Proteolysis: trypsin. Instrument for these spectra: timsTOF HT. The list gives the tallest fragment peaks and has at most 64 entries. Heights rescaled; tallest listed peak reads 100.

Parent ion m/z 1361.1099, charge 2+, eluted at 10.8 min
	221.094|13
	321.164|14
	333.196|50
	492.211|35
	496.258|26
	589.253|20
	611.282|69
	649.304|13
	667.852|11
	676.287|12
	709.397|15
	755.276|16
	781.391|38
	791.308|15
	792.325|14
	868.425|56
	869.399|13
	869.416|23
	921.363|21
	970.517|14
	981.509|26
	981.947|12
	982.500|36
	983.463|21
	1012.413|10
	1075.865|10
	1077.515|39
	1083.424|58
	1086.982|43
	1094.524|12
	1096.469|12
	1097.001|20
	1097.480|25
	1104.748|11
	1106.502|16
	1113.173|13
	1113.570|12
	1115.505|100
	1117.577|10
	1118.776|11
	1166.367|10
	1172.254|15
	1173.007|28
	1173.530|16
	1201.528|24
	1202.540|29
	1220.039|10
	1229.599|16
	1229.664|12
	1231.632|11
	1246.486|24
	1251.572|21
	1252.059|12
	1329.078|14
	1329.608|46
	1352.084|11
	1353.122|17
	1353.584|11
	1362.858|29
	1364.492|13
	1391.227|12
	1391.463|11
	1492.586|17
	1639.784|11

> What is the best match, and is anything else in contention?
GYVGDPSDEYYM(ox)VTFLSGIDYWK [99%]

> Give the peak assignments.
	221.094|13 b2
	321.164|14 ?
	333.196|50 y2
	492.211|35 b5
	496.258|26 y3
	589.253|20 b6
	611.282|69 y4
	649.304|13 ?
	667.852|11 ?
	676.287|12 b7
	709.397|15 ?
	755.276|16 ?
	781.391|38 y6
	791.308|15 b8
	792.325|14 ?
	868.425|56 y7
	869.399|13 ?
	869.416|23 ?
	921.363|21 ?
	970.517|14 ?
	981.509|26 y8
	981.947|12 ?
	982.500|36 ?
	983.463|21 ?
	1012.413|10 ?
	1075.865|10 ?
	1077.515|39 ?
	1083.424|58 b10
	1086.982|43 ?
	1094.524|12 ?
	1096.469|12 ?
	1097.001|20 ?
	1097.480|25 ?
	1104.748|11 ?
	1106.502|16 y18-18^2+
	1113.173|13 ?
	1113.570|12 ?
	1115.505|100 y18^2+
	1117.577|10 ?
	1118.776|11 ?
	1166.367|10 ?
	1172.254|15 ?
	1173.007|28 y19^2+
	1173.530|16 ?
	1201.528|24 y20^2+
	1202.540|29 ?
	1220.039|10 ?
	1229.599|16 y10
	1229.664|12 ?
	1231.632|11 ?
	1246.486|24 b11
	1251.572|21 ?
	1252.059|12 ?
	1329.078|14 ?
	1329.608|46 ?
	1352.084|11 prec-18^2+
	1353.122|17 ?
	1353.584|11 ?
	1362.858|29 ?
	1364.492|13 ?
	1391.227|12 ?
	1391.463|11 ?
	1492.586|17 b13
	1639.784|11 ?

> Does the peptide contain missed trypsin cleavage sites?
Missed sites: 0.

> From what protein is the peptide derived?
Periplasmic binding protein/LacI transcriptional regulator (Cthe_0393, A3DCF2), residues 33 to 55.